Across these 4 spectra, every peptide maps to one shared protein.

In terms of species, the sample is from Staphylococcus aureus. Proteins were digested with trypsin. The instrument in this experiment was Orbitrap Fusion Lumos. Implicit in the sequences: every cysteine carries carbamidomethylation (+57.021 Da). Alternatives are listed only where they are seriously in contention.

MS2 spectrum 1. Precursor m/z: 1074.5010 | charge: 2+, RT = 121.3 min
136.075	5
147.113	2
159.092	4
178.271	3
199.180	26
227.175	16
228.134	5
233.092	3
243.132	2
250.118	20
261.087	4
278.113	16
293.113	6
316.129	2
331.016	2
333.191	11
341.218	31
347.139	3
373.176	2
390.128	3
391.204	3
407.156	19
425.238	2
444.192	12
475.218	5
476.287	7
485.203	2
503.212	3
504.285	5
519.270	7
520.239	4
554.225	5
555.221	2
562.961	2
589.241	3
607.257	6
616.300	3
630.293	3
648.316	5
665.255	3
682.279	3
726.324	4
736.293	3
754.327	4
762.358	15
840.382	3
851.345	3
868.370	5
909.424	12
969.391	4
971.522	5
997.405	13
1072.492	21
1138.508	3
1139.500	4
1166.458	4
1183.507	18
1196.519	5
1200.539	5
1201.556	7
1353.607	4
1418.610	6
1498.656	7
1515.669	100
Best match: LINYEPSMQYFNEWWK, confident, 99%
Marked peaks:
147.113  y1+
333.191  y2+
519.270  y3+
648.316  y4+
762.358  y5+
909.424  y6+
1072.492  y7+
1200.539  y8+
1418.610  y10+
1515.669  y11+
227.175  b2+
341.218  b3+
504.285  b4+
630.293  y4-H2O+
1183.507  y8-NH3+
1498.656  y11-NH3+
616.300  b5-NH3+
199.180  a2+
476.287  a4+
228.134  internal-IN
250.118  internal-NY-CO
278.113  internal-NY
293.113  internal-YE
316.129  internal-EW
347.139  internal-SMQ
407.156  internal-NYE
444.192  internal-PSMQ
520.239  internal-INYE
554.225  internal-YFNE
607.257  internal-PSMQY
754.327  internal-PSMQYF
136.075  Imm-Y
159.092  Imm-W

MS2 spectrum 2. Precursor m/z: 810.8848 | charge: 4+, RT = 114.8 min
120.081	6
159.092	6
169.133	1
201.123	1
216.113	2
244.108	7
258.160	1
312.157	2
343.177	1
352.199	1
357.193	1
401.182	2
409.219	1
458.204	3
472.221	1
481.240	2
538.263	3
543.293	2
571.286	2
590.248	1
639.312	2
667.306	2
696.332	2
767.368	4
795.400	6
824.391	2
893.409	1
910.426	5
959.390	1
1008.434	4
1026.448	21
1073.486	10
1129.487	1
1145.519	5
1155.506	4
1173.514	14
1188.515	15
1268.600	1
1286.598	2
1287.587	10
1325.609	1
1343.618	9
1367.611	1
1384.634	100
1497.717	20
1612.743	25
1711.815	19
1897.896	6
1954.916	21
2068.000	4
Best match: TIHEGTGAGSDFLGWVDLPVDYDKEEFSR, confident, 99%
Marked peaks:
409.219  y3+
667.306  y5+
795.400  y6+
910.426  y7+
1073.486  y8+
1188.515  y9+
1287.587  y10+
1384.634  y11+
1497.717  y12+
1612.743  y13+
1711.815  y14+
1897.896  y15+
1954.916  y16+
2068.000  y17+
352.199  b3+
481.240  b4+
538.263  b5+
639.312  b6+
696.332  b7+
767.368  b8+
824.391  b9+
1026.448  b11+
1173.514  b12+
1286.598  b13+
1343.618  b14+
1367.611  y11-NH3+
893.409  b10-H2O+
1008.434  b11-H2O+
1155.506  b12-H2O+
1268.600  b13-H2O+
1325.609  b14-H2O+
1145.519  a12+
216.113  internal-GW-CO
244.108  internal-GW
312.157  internal-PVD
343.177  internal-GWV
357.193  internal-LGW
401.182  internal-WVD
458.204  internal-GWVD
590.248  internal-PVDYD
120.081  Imm-F
159.092  Imm-W

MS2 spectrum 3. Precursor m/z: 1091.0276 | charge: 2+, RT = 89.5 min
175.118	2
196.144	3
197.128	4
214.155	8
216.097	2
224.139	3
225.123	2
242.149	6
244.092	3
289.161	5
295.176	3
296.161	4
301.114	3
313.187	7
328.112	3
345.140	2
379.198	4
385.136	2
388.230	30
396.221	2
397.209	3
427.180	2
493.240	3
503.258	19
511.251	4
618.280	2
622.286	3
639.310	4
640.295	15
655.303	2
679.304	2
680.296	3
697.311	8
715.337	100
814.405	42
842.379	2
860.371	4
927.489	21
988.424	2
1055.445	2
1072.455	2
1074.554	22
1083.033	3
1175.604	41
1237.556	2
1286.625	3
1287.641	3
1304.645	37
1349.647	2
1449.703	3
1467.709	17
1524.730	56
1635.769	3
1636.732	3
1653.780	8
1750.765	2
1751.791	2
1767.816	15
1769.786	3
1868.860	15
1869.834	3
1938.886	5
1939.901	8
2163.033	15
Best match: QLATNEGYETFIVPDDVGGR, confident, 99%
Marked peaks:
175.118  y1+
289.161  y3+
388.230  y4+
503.258  y5+
618.280  y6+
715.337  y7+
814.405  y8+
927.489  y9+
1074.554  y10+
1175.604  y11+
1304.645  y12+
1467.709  y13+
1524.730  y14+
1653.780  y15+
1767.816  y16+
1868.860  y17+
1939.901  y18+
242.149  b2+
313.187  b3+
1286.625  y12-H2O+
1635.769  y15-H2O+
224.139  b2-H2O+
225.123  b2-NH3+
295.176  b3-H2O+
296.161  b3-NH3+
396.221  b4-H2O+
397.209  b4-NH3+
511.251  b5-NH3+
639.310  b6-H2O+
640.295  b6-NH3+
697.311  b7-NH3+
860.371  b8-NH3+
1349.647  b12-H2O+
214.155  a2+
197.128  internal-VP
216.097  internal-TN
244.092  internal-NE
301.114  internal-NEG
328.112  internal-PDD
345.140  internal-TNE
427.180  internal-VPDD

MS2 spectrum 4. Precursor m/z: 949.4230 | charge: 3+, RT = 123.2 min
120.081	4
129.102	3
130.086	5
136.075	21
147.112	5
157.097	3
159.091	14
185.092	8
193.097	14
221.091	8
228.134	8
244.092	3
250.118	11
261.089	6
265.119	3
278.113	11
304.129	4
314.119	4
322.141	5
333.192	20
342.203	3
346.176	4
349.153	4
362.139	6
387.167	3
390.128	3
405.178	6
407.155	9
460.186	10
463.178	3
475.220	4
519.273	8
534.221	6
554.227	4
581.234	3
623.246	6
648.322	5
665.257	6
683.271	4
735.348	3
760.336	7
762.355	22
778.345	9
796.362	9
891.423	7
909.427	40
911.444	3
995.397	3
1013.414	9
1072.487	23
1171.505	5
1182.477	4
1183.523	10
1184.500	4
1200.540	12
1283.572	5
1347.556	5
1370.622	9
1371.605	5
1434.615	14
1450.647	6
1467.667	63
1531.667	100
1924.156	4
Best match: GYTTEMLINYEPSM[+15.9949]QYFNEWWK, confident, 99%
Marked peaks:
147.112  y1+
333.192  y2+
519.273  y3+
648.322  y4+
762.355  y5+
1072.487  y7+
1200.540  y8+
1347.556  y9+
1434.615  y10+
1531.667  y11+
221.091  b2+
322.141  b3+
683.271  b6+
796.362  b7+
909.427  b8+
129.102  y1-H2O+
130.086  y1-NH3+
1183.523  y8-NH3+
1370.622  y10-CH4SO+
1467.667  y11-CH4SO+
304.129  b3-H2O+
405.178  b4-H2O+
534.221  b5-H2O+
665.257  b6-H2O+
778.345  b7-H2O+
891.423  b8-H2O+
193.097  a2+
157.097  internal-PS-CO
185.092  internal-PS
228.134  internal-IN
244.092  internal-NE
250.118  internal-NY-CO
261.089  internal-EM
265.119  internal-YT
278.113  internal-NY
362.139  internal-TEM
407.155  internal-NYE
460.186  internal-PSM[+15.9949]Q
475.220  internal-TEML
554.227  internal-YFNE
623.246  internal-PSM[+15.9949]QY
120.081  Imm-F
136.075  Imm-Y
159.091  Imm-W

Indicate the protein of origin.
Glucose-6-phosphate isomerase (pgi, P64194).

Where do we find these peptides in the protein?
TIHEGTGAGSDFLGWVDLPVDYDKEEFSR (33-61), QLATNEGYETFIVPDDVGGR (183-202), GYTTEMLINYEPSMQYFNEWWK (259-280), LINYEPSMQYFNEWWK (265-280).

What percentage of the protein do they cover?
Out of 443 residues, 71; that is 16%.